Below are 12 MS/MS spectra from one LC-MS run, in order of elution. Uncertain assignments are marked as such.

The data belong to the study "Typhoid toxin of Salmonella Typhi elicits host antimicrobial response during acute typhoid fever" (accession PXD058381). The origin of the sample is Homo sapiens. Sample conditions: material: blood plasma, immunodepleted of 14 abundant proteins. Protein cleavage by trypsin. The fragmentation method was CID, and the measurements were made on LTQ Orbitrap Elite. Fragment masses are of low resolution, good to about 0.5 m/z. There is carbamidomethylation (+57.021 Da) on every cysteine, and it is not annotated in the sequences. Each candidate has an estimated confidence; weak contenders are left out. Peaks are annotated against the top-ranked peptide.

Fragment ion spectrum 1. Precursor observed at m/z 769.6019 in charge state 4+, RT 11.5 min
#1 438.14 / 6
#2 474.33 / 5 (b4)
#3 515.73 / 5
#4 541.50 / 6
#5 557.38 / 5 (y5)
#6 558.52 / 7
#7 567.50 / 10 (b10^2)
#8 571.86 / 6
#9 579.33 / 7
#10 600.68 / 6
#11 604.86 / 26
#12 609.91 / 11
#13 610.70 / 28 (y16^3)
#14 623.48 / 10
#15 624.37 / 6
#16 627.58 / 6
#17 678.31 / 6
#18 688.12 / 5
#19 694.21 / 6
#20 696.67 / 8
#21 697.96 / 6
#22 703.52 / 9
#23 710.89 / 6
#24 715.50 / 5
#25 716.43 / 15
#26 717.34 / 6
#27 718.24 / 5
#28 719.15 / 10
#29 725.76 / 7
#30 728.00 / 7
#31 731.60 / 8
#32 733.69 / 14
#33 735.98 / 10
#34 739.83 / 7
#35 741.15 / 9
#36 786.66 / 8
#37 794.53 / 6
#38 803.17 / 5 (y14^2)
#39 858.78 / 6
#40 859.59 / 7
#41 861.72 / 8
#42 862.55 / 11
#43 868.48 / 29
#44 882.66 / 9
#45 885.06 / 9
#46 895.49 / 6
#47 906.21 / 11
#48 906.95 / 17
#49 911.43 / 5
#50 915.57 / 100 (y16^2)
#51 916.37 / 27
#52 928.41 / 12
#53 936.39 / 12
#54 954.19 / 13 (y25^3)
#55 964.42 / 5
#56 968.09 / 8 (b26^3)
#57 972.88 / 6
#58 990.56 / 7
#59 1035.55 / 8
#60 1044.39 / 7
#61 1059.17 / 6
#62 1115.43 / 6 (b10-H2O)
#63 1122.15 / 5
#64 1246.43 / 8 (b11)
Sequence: SKEEPCEEGSLPQSLHTHQDTQGTSHR (0.99)
Explained intensity: 28%
Bond coverage: 7 of 26
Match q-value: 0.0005
Protein match: Myelin regulatory factor (MYRF, Q9Y2G1)
Species: Homo sapiens
Precursor neutral mass: 3074.378 Da

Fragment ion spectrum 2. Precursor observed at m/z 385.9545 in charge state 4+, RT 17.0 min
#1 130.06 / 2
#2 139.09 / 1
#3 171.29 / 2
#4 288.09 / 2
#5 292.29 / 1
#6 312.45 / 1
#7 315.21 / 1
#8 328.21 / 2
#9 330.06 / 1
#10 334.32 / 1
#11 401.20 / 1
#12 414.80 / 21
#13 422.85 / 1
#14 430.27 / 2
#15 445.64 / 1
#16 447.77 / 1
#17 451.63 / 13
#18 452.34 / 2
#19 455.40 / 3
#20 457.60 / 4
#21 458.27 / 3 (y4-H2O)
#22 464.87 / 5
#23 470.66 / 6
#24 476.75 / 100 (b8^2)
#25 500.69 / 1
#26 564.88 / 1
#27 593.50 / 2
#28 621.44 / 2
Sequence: EETVAKMYISELK (0.60)
Precursor neutral mass: 1539.789 Da

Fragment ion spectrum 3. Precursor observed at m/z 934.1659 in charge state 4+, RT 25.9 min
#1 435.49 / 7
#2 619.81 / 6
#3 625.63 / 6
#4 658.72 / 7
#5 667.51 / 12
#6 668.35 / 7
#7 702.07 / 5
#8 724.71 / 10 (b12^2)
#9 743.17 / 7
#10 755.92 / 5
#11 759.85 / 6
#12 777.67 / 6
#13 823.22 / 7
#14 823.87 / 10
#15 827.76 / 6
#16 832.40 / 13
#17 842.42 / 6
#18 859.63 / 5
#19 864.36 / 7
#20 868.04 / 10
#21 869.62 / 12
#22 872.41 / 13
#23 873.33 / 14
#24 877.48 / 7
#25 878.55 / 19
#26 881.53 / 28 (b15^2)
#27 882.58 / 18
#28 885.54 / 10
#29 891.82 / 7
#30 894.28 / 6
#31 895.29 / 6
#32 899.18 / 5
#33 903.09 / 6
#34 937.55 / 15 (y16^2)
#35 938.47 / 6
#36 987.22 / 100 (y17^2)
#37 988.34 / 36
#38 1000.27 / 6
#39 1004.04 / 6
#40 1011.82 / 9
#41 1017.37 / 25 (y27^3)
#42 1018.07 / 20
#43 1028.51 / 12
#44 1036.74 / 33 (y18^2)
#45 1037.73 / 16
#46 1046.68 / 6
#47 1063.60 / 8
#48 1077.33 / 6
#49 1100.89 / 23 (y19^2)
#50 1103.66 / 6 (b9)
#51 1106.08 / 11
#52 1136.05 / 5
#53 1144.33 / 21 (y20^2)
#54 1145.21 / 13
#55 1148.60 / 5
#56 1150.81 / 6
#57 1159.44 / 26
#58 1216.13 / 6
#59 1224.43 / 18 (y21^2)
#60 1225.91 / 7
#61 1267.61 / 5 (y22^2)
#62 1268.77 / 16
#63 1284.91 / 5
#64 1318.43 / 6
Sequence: CVCKHPYTGPSCSQVVPVCRPNPCQNGATCSR (0.90)
Explained intensity: 36%
Bond coverage: 9 of 31
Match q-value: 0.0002
Protein match: Factor VII-activating protease (HABP2, Q14520)
Species: Homo sapiens
Precursor neutral mass: 3732.634 Da

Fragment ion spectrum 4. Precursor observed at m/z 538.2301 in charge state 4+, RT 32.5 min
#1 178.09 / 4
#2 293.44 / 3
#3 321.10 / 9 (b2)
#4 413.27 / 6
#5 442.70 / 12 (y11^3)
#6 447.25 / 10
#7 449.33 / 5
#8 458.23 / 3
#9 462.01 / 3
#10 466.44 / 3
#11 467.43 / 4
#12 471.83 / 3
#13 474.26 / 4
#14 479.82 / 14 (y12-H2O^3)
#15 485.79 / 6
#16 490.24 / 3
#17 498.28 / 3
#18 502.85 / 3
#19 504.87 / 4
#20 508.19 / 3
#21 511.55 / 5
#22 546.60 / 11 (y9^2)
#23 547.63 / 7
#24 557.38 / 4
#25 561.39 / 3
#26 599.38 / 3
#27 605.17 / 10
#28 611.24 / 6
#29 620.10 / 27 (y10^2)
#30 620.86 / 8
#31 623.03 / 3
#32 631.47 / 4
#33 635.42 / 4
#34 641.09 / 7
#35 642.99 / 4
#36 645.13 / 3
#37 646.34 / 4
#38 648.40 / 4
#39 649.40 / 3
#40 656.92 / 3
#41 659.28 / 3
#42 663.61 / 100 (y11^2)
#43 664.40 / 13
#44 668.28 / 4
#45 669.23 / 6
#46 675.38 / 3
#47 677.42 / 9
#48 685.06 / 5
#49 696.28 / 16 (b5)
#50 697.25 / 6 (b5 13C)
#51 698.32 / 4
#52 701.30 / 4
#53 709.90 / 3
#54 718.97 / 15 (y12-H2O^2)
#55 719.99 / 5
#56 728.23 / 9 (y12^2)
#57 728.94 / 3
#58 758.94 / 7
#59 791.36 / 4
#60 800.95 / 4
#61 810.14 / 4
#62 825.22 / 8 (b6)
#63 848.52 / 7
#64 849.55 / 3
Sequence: CCPDYESFCAEVKDNKK (0.90)
Explained intensity: 48%
Bond coverage: 5 of 16
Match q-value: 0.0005
Protein match: Isoform C of Proteoglycan 4 (PRG4, Q92954-3)
Species: Homo sapiens
Precursor neutral mass: 2148.891 Da

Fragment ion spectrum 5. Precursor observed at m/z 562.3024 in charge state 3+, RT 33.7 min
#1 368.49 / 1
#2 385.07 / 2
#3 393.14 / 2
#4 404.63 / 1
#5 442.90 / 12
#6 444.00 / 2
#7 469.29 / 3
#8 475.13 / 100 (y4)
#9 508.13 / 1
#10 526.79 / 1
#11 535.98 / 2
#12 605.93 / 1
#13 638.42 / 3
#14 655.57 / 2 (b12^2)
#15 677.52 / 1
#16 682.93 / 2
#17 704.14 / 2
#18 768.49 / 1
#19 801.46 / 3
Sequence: CRSLGPKPVSQVSNR (0.90)
Explained intensity: 72%
Bond coverage: 2 of 14
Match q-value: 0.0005
Protein match: Putative uncharacterized protein COL25A1-DT (COL25A1-DT, Q6ZST2)
Species: Homo sapiens
Precursor neutral mass: 1683.885 Da

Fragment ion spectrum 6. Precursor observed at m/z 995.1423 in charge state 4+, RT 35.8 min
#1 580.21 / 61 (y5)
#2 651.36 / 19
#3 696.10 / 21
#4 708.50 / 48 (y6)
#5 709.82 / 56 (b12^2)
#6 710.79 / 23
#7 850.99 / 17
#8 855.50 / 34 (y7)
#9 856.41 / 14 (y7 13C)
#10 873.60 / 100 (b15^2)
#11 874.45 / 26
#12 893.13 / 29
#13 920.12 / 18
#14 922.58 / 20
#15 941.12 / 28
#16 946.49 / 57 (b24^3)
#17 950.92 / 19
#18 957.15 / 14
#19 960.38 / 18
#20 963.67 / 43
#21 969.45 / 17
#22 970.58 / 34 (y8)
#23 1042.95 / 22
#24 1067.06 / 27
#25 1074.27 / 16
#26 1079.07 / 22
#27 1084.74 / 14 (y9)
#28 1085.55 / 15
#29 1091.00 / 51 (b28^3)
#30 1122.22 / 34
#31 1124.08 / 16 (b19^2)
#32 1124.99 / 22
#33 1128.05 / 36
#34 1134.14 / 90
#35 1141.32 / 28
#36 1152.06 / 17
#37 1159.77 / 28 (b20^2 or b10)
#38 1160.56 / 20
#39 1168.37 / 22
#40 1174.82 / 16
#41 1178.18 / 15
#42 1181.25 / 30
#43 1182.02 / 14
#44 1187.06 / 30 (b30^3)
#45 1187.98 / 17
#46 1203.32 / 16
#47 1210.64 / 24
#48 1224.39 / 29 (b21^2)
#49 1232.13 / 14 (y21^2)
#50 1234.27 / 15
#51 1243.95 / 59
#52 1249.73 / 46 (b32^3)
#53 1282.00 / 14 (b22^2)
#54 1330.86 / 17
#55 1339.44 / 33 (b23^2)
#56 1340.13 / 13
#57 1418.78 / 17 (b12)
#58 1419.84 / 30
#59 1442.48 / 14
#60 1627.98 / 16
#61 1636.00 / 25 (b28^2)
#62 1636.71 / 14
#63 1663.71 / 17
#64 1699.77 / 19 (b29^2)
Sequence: CTDAVGDRRQCVPTEPCEDAEDDCGNDFQCSTGR (0.99)
Explained intensity: 42%
Bond coverage: 15 of 33
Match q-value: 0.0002
Protein match: Complement component C9 (C9, P02748)
Species: Homo sapiens
Precursor neutral mass: 3976.540 Da

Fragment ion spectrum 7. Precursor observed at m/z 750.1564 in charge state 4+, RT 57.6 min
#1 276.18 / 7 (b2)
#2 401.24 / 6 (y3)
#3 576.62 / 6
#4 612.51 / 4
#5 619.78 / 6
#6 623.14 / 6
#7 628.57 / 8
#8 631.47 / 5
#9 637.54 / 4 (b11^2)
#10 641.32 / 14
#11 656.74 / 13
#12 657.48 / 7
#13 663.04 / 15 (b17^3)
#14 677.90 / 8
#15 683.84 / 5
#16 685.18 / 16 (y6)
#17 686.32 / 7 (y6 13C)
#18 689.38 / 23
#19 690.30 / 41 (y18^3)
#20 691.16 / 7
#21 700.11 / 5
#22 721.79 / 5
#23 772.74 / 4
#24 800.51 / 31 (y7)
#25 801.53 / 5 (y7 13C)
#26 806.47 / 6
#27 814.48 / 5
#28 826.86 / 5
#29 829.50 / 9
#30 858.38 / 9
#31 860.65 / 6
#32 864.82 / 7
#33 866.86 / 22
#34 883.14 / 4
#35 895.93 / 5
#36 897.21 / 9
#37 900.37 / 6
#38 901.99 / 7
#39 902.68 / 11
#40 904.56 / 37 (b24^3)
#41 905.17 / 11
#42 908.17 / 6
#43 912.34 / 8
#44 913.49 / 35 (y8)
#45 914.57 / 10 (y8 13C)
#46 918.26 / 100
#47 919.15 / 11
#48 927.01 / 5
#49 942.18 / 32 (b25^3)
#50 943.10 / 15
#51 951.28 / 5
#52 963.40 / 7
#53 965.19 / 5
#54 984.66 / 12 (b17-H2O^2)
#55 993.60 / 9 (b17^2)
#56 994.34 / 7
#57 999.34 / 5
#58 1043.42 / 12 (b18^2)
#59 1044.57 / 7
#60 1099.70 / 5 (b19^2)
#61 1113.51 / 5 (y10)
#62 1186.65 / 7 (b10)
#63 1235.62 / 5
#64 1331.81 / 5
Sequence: FKPTLSQQQKSPEQQETVLDGNLIIR (0.99)
Explained intensity: 40%
Bond coverage: 12 of 25
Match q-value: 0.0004
Protein match: Inter-alpha-trypsin inhibitor heavy chain H4 (ITIH4, Q14624)
Species: Homo sapiens
Precursor neutral mass: 2996.596 Da

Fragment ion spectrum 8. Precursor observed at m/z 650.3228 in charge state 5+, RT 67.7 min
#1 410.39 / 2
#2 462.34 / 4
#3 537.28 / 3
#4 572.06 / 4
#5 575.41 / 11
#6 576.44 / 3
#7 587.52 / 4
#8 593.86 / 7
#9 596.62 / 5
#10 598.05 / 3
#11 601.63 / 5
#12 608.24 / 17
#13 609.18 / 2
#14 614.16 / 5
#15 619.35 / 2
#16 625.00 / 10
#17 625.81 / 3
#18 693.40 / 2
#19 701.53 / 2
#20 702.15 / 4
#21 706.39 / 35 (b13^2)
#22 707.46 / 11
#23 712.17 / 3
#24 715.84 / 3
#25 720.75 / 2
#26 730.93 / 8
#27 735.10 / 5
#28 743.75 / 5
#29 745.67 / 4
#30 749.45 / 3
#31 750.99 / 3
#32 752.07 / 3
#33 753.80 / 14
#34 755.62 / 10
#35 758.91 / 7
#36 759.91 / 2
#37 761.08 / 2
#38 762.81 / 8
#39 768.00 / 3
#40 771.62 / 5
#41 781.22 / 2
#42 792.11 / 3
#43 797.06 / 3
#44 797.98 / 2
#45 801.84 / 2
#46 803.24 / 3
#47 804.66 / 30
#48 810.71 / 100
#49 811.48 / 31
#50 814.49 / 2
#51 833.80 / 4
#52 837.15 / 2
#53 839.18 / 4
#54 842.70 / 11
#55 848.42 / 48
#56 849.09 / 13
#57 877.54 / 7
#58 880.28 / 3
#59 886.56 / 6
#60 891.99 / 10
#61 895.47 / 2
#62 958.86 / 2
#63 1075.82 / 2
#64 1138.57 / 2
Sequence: SGMVSAYNLNRAFTWLGGSGGLPTNETTFAK (0.45)
Precursor neutral mass: 3246.578 Da

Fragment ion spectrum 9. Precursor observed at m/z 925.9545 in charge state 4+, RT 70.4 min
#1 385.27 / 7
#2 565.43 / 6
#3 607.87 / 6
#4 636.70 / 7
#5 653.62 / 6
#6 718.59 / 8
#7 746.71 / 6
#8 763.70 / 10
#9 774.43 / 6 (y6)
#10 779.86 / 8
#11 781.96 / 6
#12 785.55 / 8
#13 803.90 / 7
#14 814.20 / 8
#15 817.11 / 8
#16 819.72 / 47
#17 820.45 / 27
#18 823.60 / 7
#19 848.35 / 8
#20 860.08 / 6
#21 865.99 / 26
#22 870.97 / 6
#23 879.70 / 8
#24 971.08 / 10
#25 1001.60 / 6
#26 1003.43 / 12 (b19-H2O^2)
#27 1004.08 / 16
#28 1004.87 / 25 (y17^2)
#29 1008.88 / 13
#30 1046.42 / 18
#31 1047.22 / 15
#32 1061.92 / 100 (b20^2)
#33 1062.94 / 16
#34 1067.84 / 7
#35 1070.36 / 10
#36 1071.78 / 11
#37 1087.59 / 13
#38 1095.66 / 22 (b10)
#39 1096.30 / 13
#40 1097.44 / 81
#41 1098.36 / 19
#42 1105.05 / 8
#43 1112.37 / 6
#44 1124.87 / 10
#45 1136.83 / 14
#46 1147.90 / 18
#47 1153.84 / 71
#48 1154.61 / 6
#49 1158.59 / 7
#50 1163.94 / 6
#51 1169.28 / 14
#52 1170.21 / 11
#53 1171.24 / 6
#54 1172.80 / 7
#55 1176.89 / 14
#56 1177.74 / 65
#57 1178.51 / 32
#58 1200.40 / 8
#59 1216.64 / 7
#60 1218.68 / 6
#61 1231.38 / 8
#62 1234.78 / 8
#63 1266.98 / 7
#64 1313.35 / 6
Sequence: EEIGNLKSSHSGVLEIENSVDDLSSRMDILEER (0.45)
Precursor neutral mass: 3699.789 Da

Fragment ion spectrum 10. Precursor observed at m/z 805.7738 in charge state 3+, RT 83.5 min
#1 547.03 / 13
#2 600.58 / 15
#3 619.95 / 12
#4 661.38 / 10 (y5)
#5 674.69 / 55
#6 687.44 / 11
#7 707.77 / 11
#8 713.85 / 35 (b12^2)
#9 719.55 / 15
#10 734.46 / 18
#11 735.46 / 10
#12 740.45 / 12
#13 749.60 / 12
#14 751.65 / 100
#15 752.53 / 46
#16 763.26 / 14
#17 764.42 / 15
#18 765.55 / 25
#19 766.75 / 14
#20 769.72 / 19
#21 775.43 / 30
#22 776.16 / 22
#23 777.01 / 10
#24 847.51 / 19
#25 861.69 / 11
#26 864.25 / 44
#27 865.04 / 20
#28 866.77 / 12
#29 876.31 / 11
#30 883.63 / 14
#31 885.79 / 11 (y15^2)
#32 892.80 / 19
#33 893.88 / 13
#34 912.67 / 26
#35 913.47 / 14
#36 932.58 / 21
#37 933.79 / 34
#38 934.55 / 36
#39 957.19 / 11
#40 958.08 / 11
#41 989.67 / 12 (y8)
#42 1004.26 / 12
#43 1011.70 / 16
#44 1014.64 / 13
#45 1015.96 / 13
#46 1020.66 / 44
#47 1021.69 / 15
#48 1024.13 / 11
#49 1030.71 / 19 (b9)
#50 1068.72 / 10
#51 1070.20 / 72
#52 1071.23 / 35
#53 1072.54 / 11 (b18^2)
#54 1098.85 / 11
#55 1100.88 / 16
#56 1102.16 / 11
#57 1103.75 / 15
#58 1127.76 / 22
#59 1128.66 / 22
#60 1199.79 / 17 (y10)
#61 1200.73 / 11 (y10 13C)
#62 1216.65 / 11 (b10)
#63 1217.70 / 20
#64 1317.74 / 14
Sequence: KFICPLTGLWPINTLKCTPR (0.95)
Explained intensity: 10%
Bond coverage: 6 of 19
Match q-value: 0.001
Protein match: Beta-2-glycoprotein 1 (APOH, P02749)
Species: Homo sapiens
Precursor neutral mass: 2414.300 Da

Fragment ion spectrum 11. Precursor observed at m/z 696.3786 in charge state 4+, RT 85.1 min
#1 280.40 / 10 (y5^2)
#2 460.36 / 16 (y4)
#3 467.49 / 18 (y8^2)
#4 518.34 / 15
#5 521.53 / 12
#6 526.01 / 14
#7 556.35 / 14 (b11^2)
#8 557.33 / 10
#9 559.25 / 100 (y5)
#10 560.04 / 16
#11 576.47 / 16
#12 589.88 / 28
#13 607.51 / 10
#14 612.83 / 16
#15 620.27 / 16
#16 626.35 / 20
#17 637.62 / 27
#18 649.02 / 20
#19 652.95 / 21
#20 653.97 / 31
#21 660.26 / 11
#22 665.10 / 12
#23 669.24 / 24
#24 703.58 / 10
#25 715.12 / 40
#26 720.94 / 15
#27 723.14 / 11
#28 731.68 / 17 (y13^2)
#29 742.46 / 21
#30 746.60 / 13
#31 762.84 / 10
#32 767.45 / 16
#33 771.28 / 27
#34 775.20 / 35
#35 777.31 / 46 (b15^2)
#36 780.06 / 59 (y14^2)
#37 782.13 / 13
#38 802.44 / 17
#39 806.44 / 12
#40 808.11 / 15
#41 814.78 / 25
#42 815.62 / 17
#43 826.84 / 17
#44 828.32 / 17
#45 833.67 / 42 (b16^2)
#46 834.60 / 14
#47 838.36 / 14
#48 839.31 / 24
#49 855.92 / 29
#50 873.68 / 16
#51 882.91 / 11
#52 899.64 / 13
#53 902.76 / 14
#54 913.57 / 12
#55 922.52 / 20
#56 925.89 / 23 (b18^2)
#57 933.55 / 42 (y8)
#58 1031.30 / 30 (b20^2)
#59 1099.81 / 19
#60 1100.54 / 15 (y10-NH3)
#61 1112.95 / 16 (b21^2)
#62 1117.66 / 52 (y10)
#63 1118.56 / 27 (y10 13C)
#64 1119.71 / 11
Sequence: LSSPAVITDKVIPACLPSPNYVVADR (0.90)
Explained intensity: 38%
Bond coverage: 9 of 25
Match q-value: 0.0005
Protein match: Plasminogen (PLG, P00747)
Species: Homo sapiens
Precursor neutral mass: 2781.485 Da

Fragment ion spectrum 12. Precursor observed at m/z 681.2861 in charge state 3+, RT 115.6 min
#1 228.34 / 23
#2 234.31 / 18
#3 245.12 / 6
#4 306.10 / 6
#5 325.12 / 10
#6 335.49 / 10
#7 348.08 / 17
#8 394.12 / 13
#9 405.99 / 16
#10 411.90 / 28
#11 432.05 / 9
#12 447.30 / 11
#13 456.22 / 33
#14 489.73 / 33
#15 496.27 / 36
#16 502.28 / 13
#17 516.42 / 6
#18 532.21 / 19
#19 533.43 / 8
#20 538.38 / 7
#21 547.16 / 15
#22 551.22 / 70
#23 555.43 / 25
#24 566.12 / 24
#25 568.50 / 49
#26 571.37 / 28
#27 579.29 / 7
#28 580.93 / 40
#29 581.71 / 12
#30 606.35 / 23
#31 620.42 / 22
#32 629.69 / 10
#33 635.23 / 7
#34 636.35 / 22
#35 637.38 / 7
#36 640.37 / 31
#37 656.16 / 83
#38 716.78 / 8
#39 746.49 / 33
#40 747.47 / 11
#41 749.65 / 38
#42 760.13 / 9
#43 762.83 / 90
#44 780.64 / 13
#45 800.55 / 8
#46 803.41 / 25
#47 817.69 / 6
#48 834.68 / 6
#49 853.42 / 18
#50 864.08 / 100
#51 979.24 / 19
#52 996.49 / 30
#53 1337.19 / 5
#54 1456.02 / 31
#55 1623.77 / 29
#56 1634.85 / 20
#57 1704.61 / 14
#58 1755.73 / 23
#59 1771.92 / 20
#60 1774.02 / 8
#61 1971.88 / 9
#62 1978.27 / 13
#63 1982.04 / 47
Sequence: no peptide assigned
Precursor neutral mass: 2040.836 Da